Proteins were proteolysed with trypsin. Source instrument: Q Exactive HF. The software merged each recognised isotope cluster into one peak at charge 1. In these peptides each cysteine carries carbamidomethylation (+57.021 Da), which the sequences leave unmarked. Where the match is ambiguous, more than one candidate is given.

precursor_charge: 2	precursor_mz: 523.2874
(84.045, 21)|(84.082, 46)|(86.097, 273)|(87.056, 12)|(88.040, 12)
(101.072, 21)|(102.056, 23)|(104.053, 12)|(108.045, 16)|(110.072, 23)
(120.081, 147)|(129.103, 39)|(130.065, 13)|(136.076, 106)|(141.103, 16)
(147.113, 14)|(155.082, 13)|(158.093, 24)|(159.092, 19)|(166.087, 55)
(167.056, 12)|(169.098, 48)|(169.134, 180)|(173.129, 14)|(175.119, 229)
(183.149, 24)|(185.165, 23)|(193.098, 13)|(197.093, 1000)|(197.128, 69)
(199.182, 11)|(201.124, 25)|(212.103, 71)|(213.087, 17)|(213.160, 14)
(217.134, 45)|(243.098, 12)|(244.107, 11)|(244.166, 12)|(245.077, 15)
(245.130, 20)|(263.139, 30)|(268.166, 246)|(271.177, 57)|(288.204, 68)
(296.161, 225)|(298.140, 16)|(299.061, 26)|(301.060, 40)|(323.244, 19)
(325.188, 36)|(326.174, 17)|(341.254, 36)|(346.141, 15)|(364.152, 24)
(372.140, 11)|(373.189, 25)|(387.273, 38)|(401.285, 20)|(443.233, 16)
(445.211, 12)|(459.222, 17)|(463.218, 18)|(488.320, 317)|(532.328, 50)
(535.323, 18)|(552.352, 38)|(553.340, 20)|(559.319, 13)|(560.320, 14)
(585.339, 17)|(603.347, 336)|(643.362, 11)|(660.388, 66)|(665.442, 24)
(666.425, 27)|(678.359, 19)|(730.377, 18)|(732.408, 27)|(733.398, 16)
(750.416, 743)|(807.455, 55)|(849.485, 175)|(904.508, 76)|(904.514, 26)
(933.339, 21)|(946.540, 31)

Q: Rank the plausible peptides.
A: (+27.99)-APVFDTVIR
Certainty: very likely, 85%
Runners-up: none

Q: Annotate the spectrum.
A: 86.097 is immonium L/I, 88.040 is immonium D, 120.081 is immonium F, 158.093 is y1-NH3+, 169.098 is a2+, 169.134 is int PV-CO, 173.129 is int TV-CO, 175.119 is y1+, 185.165 is int VI-CO, 197.093 is b2+, 197.128 is int PV, 201.124 is int TV, 213.160 is int VI, 268.166 is a3+, 271.177 is y2-NH3+, 288.204 is y2+, 296.161 is b3+, 346.141 is int FDT-H2O, 364.152 is int FDT, 387.273 is y3+, 443.233 is b4+, 459.222 is int PVFD, 463.218 is int VFDT, 488.320 is y4+, 585.339 is y5-H2O+, 603.347 is y5+, 732.408 is y6-H2O+, 750.416 is y6+, 849.485 is y7+, 946.540 is y8+

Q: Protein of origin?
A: alcohol dehydrogenase (SMACR_02442, A0A8S8ZTK0), residues 284 to 292.

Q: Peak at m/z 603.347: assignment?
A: At m/z 603.347 the ion is y5+, which denotes the last 5 residues (DTVIR), charge 1+.

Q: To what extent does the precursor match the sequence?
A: The mass error is -0.1 ppm, as the calculated m/z is 523.2875.